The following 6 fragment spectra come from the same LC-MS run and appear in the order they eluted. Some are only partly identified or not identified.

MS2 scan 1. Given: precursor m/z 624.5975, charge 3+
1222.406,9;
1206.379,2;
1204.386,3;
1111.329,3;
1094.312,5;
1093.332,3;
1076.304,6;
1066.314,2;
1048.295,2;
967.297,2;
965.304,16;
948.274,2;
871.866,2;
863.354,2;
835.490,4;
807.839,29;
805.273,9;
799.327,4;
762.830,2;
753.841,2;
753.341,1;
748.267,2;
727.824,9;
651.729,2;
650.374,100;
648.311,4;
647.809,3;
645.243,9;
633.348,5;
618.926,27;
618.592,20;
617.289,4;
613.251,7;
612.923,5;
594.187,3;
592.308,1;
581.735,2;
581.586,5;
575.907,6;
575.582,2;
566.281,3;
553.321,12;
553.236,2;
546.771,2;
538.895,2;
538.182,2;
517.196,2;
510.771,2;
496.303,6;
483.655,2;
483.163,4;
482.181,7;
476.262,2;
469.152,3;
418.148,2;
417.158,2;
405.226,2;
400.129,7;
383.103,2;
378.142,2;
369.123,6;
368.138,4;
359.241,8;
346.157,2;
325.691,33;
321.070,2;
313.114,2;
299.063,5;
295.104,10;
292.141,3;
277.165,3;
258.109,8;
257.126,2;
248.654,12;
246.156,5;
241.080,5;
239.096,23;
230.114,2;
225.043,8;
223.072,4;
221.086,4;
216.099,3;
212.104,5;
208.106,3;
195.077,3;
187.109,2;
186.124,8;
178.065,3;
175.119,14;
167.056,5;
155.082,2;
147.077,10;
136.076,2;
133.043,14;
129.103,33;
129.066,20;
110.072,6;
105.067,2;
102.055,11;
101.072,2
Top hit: no reliable match

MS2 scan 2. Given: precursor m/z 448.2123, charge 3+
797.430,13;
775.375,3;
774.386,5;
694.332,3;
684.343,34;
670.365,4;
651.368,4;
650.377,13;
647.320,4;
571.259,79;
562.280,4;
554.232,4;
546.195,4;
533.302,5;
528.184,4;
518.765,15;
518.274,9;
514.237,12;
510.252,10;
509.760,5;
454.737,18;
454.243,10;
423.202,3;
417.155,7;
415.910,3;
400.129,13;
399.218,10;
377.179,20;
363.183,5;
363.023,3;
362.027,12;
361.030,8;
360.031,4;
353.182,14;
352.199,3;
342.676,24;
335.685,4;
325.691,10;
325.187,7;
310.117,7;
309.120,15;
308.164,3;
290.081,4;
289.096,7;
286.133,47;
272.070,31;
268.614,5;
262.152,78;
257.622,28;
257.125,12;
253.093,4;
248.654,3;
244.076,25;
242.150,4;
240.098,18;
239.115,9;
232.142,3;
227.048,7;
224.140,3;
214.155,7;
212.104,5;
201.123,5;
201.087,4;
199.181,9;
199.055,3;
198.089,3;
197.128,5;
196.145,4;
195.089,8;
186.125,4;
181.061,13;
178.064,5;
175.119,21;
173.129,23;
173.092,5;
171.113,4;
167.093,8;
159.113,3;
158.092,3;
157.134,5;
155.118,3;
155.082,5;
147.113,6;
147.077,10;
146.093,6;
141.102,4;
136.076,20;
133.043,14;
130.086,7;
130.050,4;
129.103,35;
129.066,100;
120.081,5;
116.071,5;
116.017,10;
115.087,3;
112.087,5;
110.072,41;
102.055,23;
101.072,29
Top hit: EC(+57.02)QQLIGHDSR (confidence 0.99)
Mods: carbamidomethylation on C2 | Explained intensity: 55% | Protein's organism: Homo sapiens | Specificity: one end was not made by the enzyme
Matched peaks:
175.119: y1
262.152: y2
377.179: y3
514.237: y4
257.622: y4^2
571.259: y5
286.133: y5^2
684.343: y6
342.676: y6^2
797.430: y7
399.218: y7^2
290.081: b2
546.195: b4
158.092: y1-17
554.232: y5-17
454.243: y8-18^2
454.737: y8-17^2
518.274: y9-18^2
518.765: y9-17^2
272.070: b2-18
400.129: b3-18
528.184: b4-18
102.055: a1
167.093: int(GH-28)
171.113: int(IG)
195.089: int(GH)
214.155: int(QL-28)
242.150: int(QL)
253.093: int(HD)
257.125: int(QQ)
289.096: int(C(+57.02)Q)
310.117: int(GHD)
417.155: int(C(+57.02)QQ)
423.202: int(IGHD)
101.072: Imm-Q
110.072: Imm-H
112.087: Imm-R-17
133.043: Imm-C(cam)

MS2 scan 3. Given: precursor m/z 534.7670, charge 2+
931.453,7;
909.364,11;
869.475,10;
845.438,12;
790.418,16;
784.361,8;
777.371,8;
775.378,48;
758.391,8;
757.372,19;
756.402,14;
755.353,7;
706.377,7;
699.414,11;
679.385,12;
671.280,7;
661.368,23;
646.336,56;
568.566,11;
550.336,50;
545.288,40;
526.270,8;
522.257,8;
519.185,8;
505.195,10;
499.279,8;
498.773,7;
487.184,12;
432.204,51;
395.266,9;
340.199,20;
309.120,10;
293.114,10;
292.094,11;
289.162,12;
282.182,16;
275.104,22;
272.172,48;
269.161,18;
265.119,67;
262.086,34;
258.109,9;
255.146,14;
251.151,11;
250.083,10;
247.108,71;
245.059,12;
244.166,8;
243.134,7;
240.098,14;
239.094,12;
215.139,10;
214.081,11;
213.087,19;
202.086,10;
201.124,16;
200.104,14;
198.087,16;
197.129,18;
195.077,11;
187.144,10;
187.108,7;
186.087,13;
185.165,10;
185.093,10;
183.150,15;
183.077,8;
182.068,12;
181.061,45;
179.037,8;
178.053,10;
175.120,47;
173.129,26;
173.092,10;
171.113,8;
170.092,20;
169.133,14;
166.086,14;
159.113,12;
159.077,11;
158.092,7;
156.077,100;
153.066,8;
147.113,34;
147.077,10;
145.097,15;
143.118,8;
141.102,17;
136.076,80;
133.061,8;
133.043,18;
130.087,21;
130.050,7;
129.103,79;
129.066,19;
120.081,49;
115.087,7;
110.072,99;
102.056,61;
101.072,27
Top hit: NM(+15.99)QEPIALH (confidence 0.99)
Mods: oxidation on M2 | Explained intensity: 25% | Protein's organism: Homo sapiens | Specificity: one end was not made by the enzyme
Matched peaks:
156.077: y1
269.161: y2
340.199: y3
550.336: y5
679.385: y6
262.086: b2
519.185: b4
251.151: y2-18
661.368: y6-18
790.418: y7-17
198.087: b2-64
245.059: b2-17
101.072: Imm-Q
102.056: Imm-E
110.072: Imm-H

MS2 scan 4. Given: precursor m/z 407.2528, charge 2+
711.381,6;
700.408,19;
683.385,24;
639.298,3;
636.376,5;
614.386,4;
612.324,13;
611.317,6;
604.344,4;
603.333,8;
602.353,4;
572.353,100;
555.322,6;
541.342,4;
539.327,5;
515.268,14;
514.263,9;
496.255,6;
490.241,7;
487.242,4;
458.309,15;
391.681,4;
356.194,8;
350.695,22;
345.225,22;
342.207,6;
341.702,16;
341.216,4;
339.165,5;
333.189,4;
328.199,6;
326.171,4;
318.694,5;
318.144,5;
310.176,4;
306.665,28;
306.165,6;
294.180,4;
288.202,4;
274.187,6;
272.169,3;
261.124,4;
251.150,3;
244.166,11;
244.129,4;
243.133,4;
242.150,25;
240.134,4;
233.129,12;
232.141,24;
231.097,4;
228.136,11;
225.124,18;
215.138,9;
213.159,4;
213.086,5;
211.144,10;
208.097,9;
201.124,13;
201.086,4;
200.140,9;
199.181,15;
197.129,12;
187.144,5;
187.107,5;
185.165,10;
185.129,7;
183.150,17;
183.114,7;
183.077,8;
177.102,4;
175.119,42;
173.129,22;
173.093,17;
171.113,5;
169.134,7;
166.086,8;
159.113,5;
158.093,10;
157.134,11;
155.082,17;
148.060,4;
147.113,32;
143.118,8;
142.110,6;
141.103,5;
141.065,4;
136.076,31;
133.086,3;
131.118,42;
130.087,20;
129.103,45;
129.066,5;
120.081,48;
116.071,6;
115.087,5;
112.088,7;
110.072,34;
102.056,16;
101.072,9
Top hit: LQNIIGR (confidence 0.99)
Mods: none | Explained intensity: 29% | Protein's organism: Homo sapiens
Matched peaks:
175.119: y1
232.141: y2
345.225: y3
458.309: y4
572.353: y5
700.408: y6
242.150: b2
356.194: b3
158.093: y1-17
555.322: y5-17
683.385: y6-17
225.124: b2-17
339.165: b3-17
328.199: a3
101.072: Imm-Q
112.088: Imm-R-17

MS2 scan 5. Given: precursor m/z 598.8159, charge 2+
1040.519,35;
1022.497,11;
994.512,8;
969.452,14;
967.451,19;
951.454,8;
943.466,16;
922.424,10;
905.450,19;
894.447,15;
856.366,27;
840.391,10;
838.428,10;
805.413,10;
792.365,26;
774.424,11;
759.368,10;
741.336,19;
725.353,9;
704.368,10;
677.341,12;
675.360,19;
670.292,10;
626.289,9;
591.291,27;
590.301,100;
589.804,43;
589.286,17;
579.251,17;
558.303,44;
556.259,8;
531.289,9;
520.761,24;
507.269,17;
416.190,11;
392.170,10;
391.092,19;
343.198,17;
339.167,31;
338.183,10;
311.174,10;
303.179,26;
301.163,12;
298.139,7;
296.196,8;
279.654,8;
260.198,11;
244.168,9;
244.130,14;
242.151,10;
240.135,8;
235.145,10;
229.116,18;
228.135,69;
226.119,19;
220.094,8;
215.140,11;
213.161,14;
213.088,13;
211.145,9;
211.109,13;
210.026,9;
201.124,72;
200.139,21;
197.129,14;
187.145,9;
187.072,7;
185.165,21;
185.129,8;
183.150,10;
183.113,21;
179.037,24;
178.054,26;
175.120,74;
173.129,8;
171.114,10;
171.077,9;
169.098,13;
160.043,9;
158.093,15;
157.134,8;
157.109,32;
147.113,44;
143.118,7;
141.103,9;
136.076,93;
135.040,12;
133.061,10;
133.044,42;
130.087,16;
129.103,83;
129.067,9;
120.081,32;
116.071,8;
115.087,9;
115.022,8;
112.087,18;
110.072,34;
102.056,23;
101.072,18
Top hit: RPPWEVEGAR (confidence 0.75); or something unlisted (confidence 0.25)
Matched peaks:
175.120: y1
303.179: y3
531.289: y5
943.466: y8
1040.519: y9
520.761: y9^2
894.447: b7
951.454: b8
1022.497: b9
157.109: y1-18
158.093: y1-17
994.512: a9
589.804: precursor-18^2
590.301: precursor-17^2
102.056: Imm-E
112.087: Imm-R-17

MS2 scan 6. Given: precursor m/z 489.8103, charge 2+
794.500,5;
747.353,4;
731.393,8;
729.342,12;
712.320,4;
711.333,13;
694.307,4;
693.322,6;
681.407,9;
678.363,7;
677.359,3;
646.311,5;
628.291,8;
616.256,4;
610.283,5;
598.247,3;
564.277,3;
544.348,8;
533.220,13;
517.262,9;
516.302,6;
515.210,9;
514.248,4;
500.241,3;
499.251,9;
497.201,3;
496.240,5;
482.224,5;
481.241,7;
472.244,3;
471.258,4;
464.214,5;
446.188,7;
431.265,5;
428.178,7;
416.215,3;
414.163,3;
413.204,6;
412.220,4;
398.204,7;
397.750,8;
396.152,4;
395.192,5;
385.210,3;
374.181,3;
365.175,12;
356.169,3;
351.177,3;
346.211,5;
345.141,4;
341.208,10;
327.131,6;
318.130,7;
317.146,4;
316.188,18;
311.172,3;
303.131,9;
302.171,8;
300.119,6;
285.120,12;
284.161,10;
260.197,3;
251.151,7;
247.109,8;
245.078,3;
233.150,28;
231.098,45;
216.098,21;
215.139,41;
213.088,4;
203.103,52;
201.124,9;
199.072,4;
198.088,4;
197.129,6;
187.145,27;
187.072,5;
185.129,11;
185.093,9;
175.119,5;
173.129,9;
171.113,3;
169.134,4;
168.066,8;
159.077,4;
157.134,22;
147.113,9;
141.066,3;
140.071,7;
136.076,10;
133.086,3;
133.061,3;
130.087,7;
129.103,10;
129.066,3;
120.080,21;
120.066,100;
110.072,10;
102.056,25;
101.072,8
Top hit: AILHLGNLK (confidence 0.75); or something unlisted (confidence 0.25)
Matched peaks:
147.113: y1
260.197: y2
431.265: y4
544.348: y5
681.407: y6
341.208: y6^2
794.500: y7
397.750: y7^2
185.129: b2
129.103: y1-18
130.087: y1-17
157.134: a2
110.072: Imm-H

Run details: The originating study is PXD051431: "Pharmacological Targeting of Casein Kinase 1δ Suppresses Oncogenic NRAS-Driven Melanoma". The specimen is from Homo sapiens. The study asks how oncogenic NRAS Q61 mutants are stabilised in melanoma and identifies CK1δ and the deubiquitinase USP46 as regulators. Tandem affinity purification coupled to mass spectrometry was used to find interactors of FLAG-S-tagged NRAS Q61R and USP46, compared with an empty vector control, in melanoma cells. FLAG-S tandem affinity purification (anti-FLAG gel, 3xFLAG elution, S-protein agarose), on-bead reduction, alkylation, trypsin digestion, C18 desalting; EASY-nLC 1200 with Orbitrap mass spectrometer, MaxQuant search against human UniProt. Conditions of this sample: strain: SK-MEL-103; material: cells; treatment: bait: empty vector (FLAG-S); extract: tandem affinity purification (anti-FLAG then S-protein). Digested with trypsin. The mass spectrometer used was Q Exactive, with HCD as the fragmentation method.